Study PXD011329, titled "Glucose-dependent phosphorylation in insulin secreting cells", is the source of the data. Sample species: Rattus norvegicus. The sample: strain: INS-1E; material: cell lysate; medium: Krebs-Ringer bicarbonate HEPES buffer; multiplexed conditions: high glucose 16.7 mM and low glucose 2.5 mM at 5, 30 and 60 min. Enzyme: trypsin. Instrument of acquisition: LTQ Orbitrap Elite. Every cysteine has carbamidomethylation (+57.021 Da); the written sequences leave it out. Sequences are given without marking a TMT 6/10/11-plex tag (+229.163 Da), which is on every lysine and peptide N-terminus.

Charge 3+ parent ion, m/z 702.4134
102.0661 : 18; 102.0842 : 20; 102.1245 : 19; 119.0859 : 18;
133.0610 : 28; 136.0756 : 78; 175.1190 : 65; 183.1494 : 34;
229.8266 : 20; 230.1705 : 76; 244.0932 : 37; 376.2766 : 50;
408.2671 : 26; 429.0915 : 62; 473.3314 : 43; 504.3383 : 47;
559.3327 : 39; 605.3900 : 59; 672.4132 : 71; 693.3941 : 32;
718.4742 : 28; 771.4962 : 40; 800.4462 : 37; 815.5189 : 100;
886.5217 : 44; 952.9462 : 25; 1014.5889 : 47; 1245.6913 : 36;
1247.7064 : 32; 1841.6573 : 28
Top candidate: SELLVDQYLPLTQK
Match probability: 99%
Other contenders: none found
Mods: only the fixed ones
Formula: C91[13C]8H163N19[15N]2O28
Precursor mass error: -0.1 ppm
Matched intensity: 59%
Bonds covered: 10 of 13
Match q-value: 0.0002
Peak identities:
136.0756  immonium Y
230.1705  whole tag
244.0932  internal-DQ
376.2766  y1
408.2671  y5++
504.3383  y2
559.3327  b3
605.3900  y3
672.4132  b4
718.4742  y4
771.4962  b5
815.5189  y5
886.5217  b6
1014.5889  b7